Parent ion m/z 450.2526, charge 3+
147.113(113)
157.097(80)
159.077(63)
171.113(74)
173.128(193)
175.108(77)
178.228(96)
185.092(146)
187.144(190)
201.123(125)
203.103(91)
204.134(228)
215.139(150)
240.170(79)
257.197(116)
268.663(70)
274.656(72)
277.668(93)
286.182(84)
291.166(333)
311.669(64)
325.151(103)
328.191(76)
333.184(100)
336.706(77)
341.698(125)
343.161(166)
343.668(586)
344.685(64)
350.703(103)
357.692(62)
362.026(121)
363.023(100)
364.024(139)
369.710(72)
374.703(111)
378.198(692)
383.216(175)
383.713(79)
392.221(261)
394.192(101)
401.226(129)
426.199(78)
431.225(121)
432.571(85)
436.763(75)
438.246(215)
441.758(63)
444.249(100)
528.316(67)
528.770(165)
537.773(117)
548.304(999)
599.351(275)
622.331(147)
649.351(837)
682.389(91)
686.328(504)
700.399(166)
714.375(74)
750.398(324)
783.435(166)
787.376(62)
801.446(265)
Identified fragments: 147.113 y1; 157.097 int. PS-CO; 159.077 int. SA; 171.113 int. VA; 173.128 int. TV-CO; 175.108 int. TT-CO; 185.092 int. PS; 201.123 int. TV; 203.103 int. TT; 204.134 y2; 240.170 b2-NH3; 257.197 b2; 274.656 y6²⁺; 291.166 y3; 341.698 b7-H2O²⁺; 343.161 int. PSSA; 350.703 b7²⁺; 378.198 y4; 392.221 b8-H2O²⁺; 401.226 b8²⁺; 431.225 y5-H2O; 441.758 b9-H2O²⁺; 444.249 prec-H2O³⁺; 528.316 b5; 537.773 y12-H2O²⁺; 548.304 y6; 599.351 b6; 649.351 y7; 682.389 b7-H2O; 700.399 b7; 750.398 y8; 783.435 b8-H2O; 801.446 b8
Candidate: KKPSSATTVASSGK - firm
Bond coverage: 9 of 13 | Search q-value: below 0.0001 | Residues the ladder does not order: P3-S5, V9-A10

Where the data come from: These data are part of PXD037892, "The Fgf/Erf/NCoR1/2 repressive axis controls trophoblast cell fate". Derived from Mus musculus. Sample details: strain: TSGFP trophoblast stem cell line; material: trophoblast stem cells; genotype: Tbl1x-3xFlag overexpression; treatment: PD0325901; dose: 3 µM; extract: anti-FLAG co-immunoprecipitation of nuclear extract, on-bead digest; method: Orbitrap Fusion Lumos. The peptides result from digestion with trypsin. For these spectra the fragmentation method was HCD.